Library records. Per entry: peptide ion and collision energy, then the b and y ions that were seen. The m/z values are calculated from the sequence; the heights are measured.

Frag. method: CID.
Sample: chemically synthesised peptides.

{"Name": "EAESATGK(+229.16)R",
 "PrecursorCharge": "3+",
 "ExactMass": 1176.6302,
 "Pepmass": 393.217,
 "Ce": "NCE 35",
 "peaks": [[175.1190, 7, "y1"], [201.0870, 4, "b2"], [266.6920, 2, "y2²⁺"], [330.1296, 2, "b3"], [345.7266, 20, "y4²⁺"], [381.2452, 100, "y5²⁺"], [417.1616, 1, "b4"], [424.7612, 31, "y6²⁺"], [488.1987, 9, "b5"], [489.2825, 10, "y7²⁺"], [502.2665, 5, "b8²⁺"], [524.8011, 1, "y8²⁺"], [532.3768, 2, "y2"], [646.2679, 2, "b7"]]}

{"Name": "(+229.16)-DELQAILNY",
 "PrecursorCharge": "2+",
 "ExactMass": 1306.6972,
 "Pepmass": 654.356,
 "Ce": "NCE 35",
 "peaks": [[296.1241, 22, "y2"], [409.2082, 37, "y3"], [522.2922, 6, "y4"], [587.3238, 5, "b3"], [593.3293, 5, "y5"], [715.3824, 15, "b4"], [721.3879, 3, "y6"], [786.4195, 42, "b5"], [899.5035, 100, "b6"], [1012.5876, 53, "b7"], [1126.6306, 1, "b8"]]}

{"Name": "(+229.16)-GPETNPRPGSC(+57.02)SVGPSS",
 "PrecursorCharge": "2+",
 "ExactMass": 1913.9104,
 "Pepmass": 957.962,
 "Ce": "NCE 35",
 "peaks": [[287.1917, 9, "b1"], [347.1561, 4, "y4"], [384.2444, 4, "b2"], [446.2245, 4, "y5"], [513.2870, 40, "b3"], [545.7509, 6, "y11²⁺"], [568.3065, 6, "b9²⁺"], [594.2773, 3, "y12²⁺"], [611.8225, 9, "b10²⁺"], [614.3347, 34, "b4"], [651.2988, 4, "y13²⁺"], [691.8378, 7, "b11²⁺"], [693.2872, 7, "y7"], [701.8226, 12, "y14²⁺"], [728.3776, 67, "b5"], [735.3539, 34, "b12²⁺"], [766.3439, 10, "y15²⁺"], [780.3193, 9, "y8"], [784.8881, 64, "b13²⁺"], [813.3988, 100, "b14²⁺"], [814.8703, 13, "y16²⁺"], [825.4304, 21, "b6"], [837.3407, 3, "y9"], [861.9252, 28, "b15²⁺"], [905.4412, 97, "b16²⁺"], [934.3935, 48, "y10"], [981.5315, 22, "b7"], [1078.5842, 1, "b8"], [1090.4946, 6, "y11"], [1135.6057, 6, "b9"], [1187.5474, 64, "y12"], [1222.6378, 3, "b10"], [1301.5903, 24, "y13"], [1402.6379, 45, "y14"], [1469.7004, 4, "b12"], [1568.7688, 4, "b13"], [1625.7903, 3, "b14"], [1628.7333, 15, "y16"]]}

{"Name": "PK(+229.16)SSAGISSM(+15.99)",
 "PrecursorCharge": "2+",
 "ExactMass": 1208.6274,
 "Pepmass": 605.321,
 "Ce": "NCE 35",
 "peaks": [[253.0853, 13, "y2"], [340.1173, 25, "y3"], [350.7132, 1, "b5²⁺"], [379.2239, 4, "b6²⁺"], [435.7660, 15, "b7²⁺"], [453.2014, 3, "y4"], [455.3179, 13, "b2"], [479.2820, 11, "b8²⁺"], [510.2228, 9, "y5"], [522.7980, 34, "b9²⁺"], [542.3500, 12, "b3"], [556.7946, 6, "y9²⁺"], [581.2599, 9, "y6"], [629.3820, 9, "b4"], [668.2920, 3, "y7"], [700.4191, 20, "b5"], [755.3240, 6, "y8"], [757.4406, 10, "b6"], [870.5247, 100, "b7"], [957.5566, 22, "b8"], [1044.5887, 13, "b9"]]}

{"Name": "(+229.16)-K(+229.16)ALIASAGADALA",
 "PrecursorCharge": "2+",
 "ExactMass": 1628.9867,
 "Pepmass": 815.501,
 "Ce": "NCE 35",
 "peaks": [[557.3734, 4, "b7²⁺"], [585.8842, 8, "b8²⁺"], [587.4281, 2, "b1"], [621.4027, 9, "b9²⁺"], [658.4652, 4, "b2"], [675.3308, 1, "y8"], [678.9162, 68, "b10²⁺"], [714.4348, 100, "b11²⁺"], [746.3679, 1, "y9"], [770.9768, 49, "b12²⁺"], [771.5493, 33, "b3"], [884.6334, 6, "b4"], [955.6705, 5, "b5"], [1042.7025, 3, "b6"], [1043.5731, 1, "y12"], [1113.7396, 3, "b7"], [1241.7982, 2, "b9"]]}

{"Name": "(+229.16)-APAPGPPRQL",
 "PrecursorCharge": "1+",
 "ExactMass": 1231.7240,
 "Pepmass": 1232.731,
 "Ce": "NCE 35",
 "peaks": [[398.2601, 4, "b2"], [416.2616, 1, "y3"], [469.2972, 42, "b3"], [566.3500, 3, "b4"], [610.3671, 32, "y5"], [623.3714, 43, "b5"], [667.3886, 4, "y6"], [720.4242, 9, "b6"], [764.4413, 93, "y7"], [817.4769, 3, "b7"], [835.4785, 9, "y8"], [932.5312, 100, "y9"], [973.5781, 99, "b8"], [1101.6366, 74, "b9"]]}

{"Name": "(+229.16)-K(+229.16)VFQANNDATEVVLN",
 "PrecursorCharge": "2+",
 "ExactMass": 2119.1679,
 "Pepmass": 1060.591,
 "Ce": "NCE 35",
 "peaks": [[587.4281, 2, "b1"], [630.8769, 1, "b7²⁺"], [686.4965, 2, "b2"], [688.3903, 21, "b8²⁺"], [723.9089, 5, "b9²⁺"], [774.4327, 10, "b10²⁺"], [833.5649, 2, "b3"], [838.9540, 38, "b11²⁺"], [888.4882, 87, "b12²⁺"], [938.0225, 100, "b13²⁺"], [961.6235, 3, "b4"], [994.5645, 39, "b14²⁺"], [1032.6606, 2, "b5"], [1146.7035, 2, "b6"], [1260.7465, 1, "b7"], [1375.7734, 4, "b8"], [1446.8105, 2, "b9"], [1547.8582, 1, "b10"], [1676.9008, 1, "b11"], [1775.9692, 1, "b12"]]}

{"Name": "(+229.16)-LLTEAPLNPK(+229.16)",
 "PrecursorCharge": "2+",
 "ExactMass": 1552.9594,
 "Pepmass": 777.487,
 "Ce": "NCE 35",
 "peaks": [[343.2543, 28, "b1"], [376.2757, 33, "y1"], [456.3383, 36, "b2"], [473.3285, 100, "y2"], [557.3860, 13, "b3"], [587.3714, 22, "y3"], [606.3635, 2, "y9²⁺"], [686.4286, 70, "b4"], [700.4555, 15, "y4"], [757.4657, 77, "b5"], [797.5082, 74, "y5"], [854.5185, 5, "b6"], [868.5453, 40, "y6"], [967.6025, 17, "b7"], [997.5880, 15, "y7"], [1081.6455, 77, "b8"], [1098.6356, 47, "y8"], [1178.6982, 8, "b9"], [1211.7197, 14, "y9"]]}

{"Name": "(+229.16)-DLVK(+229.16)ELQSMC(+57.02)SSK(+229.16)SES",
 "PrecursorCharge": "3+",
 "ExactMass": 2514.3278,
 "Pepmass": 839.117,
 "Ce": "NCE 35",
 "peaks": [[345.1971, 37, "b1"], [427.2269, 2, "y6²⁺"], [458.2812, 33, "b2"], [507.2422, 4, "y7²⁺"], [522.3287, 75, "b5²⁺"], [557.3496, 22, "b3"], [572.7625, 2, "y8²⁺"], [578.8707, 35, "b6²⁺"], [616.2784, 4, "y9²⁺"], [642.9000, 65, "b7²⁺"], [679.3824, 22, "y4"], [680.3077, 12, "y10²⁺"], [686.4160, 65, "b8²⁺"], [736.8497, 8, "y11²⁺"], [751.9363, 41, "b9²⁺"], [766.4144, 100, "y5"], [801.3710, 8, "y12²⁺"], [853.4465, 33, "y6"], [875.4676, 10, "b11²⁺"], [914.6075, 8, "b4"], [918.9836, 6, "b12²⁺"], [980.0000, 26, "y13²⁺"], [1013.4771, 47, "y7"], [1029.5342, 20, "y14²⁺"], [1043.6501, 14, "b5"], [1086.0763, 43, "y15²⁺"], [1097.6125, 6, "b13²⁺"], [1141.1285, 4, "b14²⁺"], [1144.5176, 41, "y8"], [1156.7341, 16, "b6"], [1231.5496, 43, "y9"], [1284.7927, 8, "b7"], [1359.6082, 14, "y10"], [1371.8248, 4, "b8"], [1472.6923, 12, "y11"], [1502.8652, 4, "b9"], [1601.7349, 6, "y12"]]}

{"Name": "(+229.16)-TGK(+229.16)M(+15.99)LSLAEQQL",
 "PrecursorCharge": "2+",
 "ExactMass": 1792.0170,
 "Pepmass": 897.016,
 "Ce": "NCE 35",
 "peaks": [[603.3701, 12, "b7²⁺"], [638.8886, 12, "b8²⁺"], [703.3997, 35, "y10²⁺"], [767.4392, 53, "b10²⁺"], [831.4684, 100, "b11²⁺"], [1005.6167, 6, "b5"], [1205.7328, 6, "b7"], [1276.7699, 12, "b8"], [1405.8125, 12, "b9"]]}

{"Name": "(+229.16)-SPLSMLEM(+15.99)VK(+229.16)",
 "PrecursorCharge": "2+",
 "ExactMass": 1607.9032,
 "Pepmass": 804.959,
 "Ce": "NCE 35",
 "peaks": [[317.2022, 77, "b1"], [376.2757, 83, "y1"], [414.2550, 2, "b2"], [475.3441, 31, "y2"], [498.2770, 1, "y6²⁺"], [527.3391, 31, "b3"], [541.7930, 3, "y7²⁺"], [614.3711, 34, "b4"], [622.3796, 36, "y3"], [646.8614, 44, "y9²⁺"], [745.4116, 40, "b5"], [751.4221, 33, "y4"], [858.4957, 36, "b6"], [864.5062, 26, "y5"], [987.5382, 59, "b7"], [995.5467, 18, "y6"], [1082.5787, 24, "y7"], [1134.5736, 16, "b8"], [1195.6628, 4, "y8"], [1233.6421, 37, "b9"], [1292.7156, 100, "y9"]]}

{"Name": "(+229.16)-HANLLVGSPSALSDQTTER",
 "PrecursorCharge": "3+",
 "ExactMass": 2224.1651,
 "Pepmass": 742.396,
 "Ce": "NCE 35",
 "peaks": [[276.6582, 8, "b3²⁺"], [304.1616, 3, "y2"], [317.6614, 2, "y5²⁺"], [333.2003, 28, "b4²⁺"], [367.2291, 3, "b1"], [375.1748, 9, "y6²⁺"], [389.7423, 39, "b5²⁺"], [405.2092, 8, "y3"], [418.6909, 2, "y7²⁺"], [438.2662, 4, "b2"], [439.2765, 38, "b6²⁺"], [467.7872, 20, "b7²⁺"], [475.2329, 6, "y8²⁺"], [506.2569, 12, "y4"], [511.3032, 40, "b8²⁺"], [552.3091, 8, "b3"], [554.2675, 3, "y10²⁺"], [559.8296, 5, "b9²⁺"], [602.7938, 100, "y11²⁺"], [634.3155, 13, "y5"], [638.8642, 33, "b11²⁺"], [646.3099, 17, "y12²⁺"], [665.3932, 29, "b4"], [674.8206, 24, "y13²⁺"], [695.4062, 62, "b12²⁺"], [724.3548, 48, "y14²⁺"], [749.3424, 24, "y6"], [778.4773, 27, "b5"], [780.8969, 7, "y15²⁺"], [796.4357, 20, "b14²⁺"], [836.3745, 57, "y7"], [837.4388, 20, "y16²⁺"], [860.4650, 15, "b15²⁺"], [877.5457, 36, "b6"], [894.4603, 5, "y17²⁺"], [910.9888, 27, "b16²⁺"], [929.9789, 4, "y18²⁺"], [934.5671, 14, "b7"], [949.4585, 34, "y8"], [961.5127, 19, "b17²⁺"], [1020.4956, 16, "y9"], [1021.5992, 43, "b8"], [1026.0339, 22, "b18²⁺"], [1107.5277, 11, "y10"], [1118.6520, 1, "b9"], [1204.5804, 45, "y11"], [1205.6840, 26, "b10"], [1276.7211, 1, "b11"], [1291.6124, 6, "y12"], [1348.6339, 17, "y13"], [1447.7023, 3, "y14"]]}

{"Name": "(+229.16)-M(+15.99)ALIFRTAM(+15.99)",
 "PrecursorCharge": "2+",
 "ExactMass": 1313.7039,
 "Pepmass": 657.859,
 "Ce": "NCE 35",
 "peaks": [[237.0903, 3, "y2"], [247.6232, 2, "y4²⁺"], [338.1380, 4, "y3"], [377.2056, 23, "b1"], [448.2427, 15, "b2"], [469.7600, 3, "y8²⁺"], [489.2938, 22, "b6²⁺"], [494.2391, 13, "y4"], [539.8177, 20, "b7²⁺"], [561.3268, 31, "b3"], [575.3362, 100, "b8²⁺"], [641.3076, 30, "y5"], [674.4108, 29, "b4"], [754.3916, 24, "y6"], [821.4792, 10, "b5"], [867.4757, 26, "y7"], [938.5128, 38, "y8"], [977.5804, 4, "b6"], [1149.6652, 5, "b8"]]}

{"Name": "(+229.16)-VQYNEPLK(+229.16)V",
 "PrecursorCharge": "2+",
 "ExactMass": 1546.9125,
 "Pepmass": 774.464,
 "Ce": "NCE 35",
 "peaks": [[329.2386, 19, "b1"], [457.2972, 20, "b2"], [475.3441, 12, "y2"], [588.4282, 3, "y3"], [620.3605, 12, "b3"], [685.4810, 74, "y4"], [715.9240, 100, "b8²⁺"], [734.4034, 16, "b4"], [814.5236, 10, "y5"], [863.4460, 53, "b5"], [928.5665, 17, "y6"], [960.4988, 2, "b6"], [1073.5829, 9, "b7"], [1091.6299, 22, "y7"], [1219.6884, 26, "y8"]]}